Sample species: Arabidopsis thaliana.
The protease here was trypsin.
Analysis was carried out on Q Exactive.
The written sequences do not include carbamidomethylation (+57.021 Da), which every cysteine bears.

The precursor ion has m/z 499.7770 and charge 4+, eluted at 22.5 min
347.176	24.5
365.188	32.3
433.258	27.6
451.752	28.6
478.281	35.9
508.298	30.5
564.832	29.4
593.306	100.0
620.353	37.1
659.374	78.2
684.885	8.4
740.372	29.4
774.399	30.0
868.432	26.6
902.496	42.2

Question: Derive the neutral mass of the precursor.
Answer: 1995.079 Da, the result of (m/z minus 1.00728) times 4.

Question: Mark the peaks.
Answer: 659.374: y6 | 774.399: y7 +D | 902.496: y8 +K | 451.752: y8++ | 508.298: y9++ +I | 564.832: y10++ +L | 620.353: y16+++ | 365.188: b3 +HLN | 478.281: b4 +L | 593.306: b5 +D | 740.372: b6 +F | 868.432: b7 +Q

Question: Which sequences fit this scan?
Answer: HLNLDFQLIKDPETGKK (prob. 0.99)

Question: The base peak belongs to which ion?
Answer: The peak at m/z 593.306 is the ion b5, which here means the first 5 residues (HLNLD), charge 1+.

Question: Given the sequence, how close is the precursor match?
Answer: Calculation gives m/z 499.7770, hence an error of 0.0 ppm.